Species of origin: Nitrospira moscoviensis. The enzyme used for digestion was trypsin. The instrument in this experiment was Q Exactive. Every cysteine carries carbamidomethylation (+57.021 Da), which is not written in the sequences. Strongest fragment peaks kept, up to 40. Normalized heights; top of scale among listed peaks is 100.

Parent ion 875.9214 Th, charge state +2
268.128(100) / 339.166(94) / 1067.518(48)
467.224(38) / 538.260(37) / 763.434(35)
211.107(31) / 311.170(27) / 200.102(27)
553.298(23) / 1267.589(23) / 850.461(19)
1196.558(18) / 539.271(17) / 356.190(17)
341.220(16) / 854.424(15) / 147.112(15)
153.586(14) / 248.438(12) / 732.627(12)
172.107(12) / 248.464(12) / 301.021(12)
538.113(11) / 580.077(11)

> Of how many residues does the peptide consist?
17 residues long.

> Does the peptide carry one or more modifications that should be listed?
No.

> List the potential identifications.
INGAQAEGCSPISTAFK [0.99]

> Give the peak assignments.
147.112 [y1+], 553.298 [y5+], 763.434 [y7+], 850.461 [y8+], 1067.518 [y10+], 1196.558 [y11+], 1267.589 [y12+], 356.190 [b4+], 211.107 [b2-NH3+], 268.128 [b3-NH3+], 339.166 [b4-NH3+], 467.224 [b5-NH3+], 538.260 [b6-NH3+], 172.107 [int. AQ-CO], 200.102 [int. AQ]

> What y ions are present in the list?
y1, y5, y7, y8, y10, y11 and y12.

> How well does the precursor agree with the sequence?
We calculate m/z 875.9251, so the error is -4.2 ppm.